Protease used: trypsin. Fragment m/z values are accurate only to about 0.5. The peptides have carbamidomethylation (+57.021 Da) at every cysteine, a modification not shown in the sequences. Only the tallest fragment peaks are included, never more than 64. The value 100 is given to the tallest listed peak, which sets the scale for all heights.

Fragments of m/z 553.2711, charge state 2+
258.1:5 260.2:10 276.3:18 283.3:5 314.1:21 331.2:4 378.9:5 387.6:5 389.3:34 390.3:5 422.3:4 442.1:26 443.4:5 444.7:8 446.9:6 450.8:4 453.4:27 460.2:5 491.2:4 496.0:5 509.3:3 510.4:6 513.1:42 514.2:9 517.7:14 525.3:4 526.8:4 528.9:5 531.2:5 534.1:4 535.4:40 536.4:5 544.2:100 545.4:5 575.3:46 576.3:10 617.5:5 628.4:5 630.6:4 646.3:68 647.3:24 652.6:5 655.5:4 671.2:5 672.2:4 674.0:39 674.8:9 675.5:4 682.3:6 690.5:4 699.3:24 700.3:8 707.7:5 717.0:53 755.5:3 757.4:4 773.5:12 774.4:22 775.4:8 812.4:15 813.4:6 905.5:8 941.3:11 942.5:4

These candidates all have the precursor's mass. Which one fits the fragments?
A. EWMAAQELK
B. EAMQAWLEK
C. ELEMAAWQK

(B)

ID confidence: 99%
Fragment assignments:
mz,ion
258.1,y2-H2O
276.3,y2
314.1,b3-H2O
389.3,y3
390.3,y3 isotope
442.1,b4-H2O
453.4,y7++
460.2,b4
513.1,b5-H2O
531.2,b5
544.2,precursor-H2O++
575.3,y4
576.3,y4 isotope
628.4,y5-H2O
646.3,y5
647.3,y5 isotope
699.3,b6-H2O
757.4,y6-NH3
774.4,y6
775.4,y6 isotope
812.4,b7-H2O
905.5,y7